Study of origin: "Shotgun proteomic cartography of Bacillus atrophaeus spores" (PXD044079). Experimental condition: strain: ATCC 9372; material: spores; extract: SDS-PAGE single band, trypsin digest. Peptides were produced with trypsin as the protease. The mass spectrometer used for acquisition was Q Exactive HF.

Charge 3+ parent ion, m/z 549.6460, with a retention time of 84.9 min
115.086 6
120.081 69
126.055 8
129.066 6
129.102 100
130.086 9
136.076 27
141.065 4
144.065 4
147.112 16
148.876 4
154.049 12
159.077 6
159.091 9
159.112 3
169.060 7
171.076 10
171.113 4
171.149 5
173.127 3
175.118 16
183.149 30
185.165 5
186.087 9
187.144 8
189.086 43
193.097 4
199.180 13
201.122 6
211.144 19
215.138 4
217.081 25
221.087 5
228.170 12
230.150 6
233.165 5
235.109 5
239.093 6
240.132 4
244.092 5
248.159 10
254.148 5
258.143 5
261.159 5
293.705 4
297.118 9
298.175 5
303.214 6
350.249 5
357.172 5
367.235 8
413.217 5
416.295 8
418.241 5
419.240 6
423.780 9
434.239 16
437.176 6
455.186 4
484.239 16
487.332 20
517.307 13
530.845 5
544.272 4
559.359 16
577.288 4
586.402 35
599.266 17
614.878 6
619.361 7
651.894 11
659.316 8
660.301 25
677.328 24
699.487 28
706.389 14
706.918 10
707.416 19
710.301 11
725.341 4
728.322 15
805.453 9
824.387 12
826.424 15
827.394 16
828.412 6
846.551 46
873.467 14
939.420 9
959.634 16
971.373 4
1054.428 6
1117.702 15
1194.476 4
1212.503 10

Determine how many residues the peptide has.
A total of 15 residues.

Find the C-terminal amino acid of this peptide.
R, that is, arginine.

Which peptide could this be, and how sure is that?
SEQGQGTIFIVALKR - 99%

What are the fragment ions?
120.081 F immonium
175.118 y1
189.086 a2
217.081 b2
293.705 y5^2
303.214 y2
350.249 y6^2
416.295 y3
423.780 y7^2
487.332 y4
530.845 y9^2
559.359 y10^2
586.402 y5
614.878 y11-17^2
651.894 y12^2
699.487 y6
706.918 y13-18^2
707.416 y13-17^2
846.551 y7
959.634 y8
1117.702 y10
Probable co-eluting peptide: VKPLSADDFQDWTK (3+, m/z 550.61): y1 147.112, b2 228.170, y2 248.159, y3 434.239, y6 824.387, b8 826.424, y7 939.420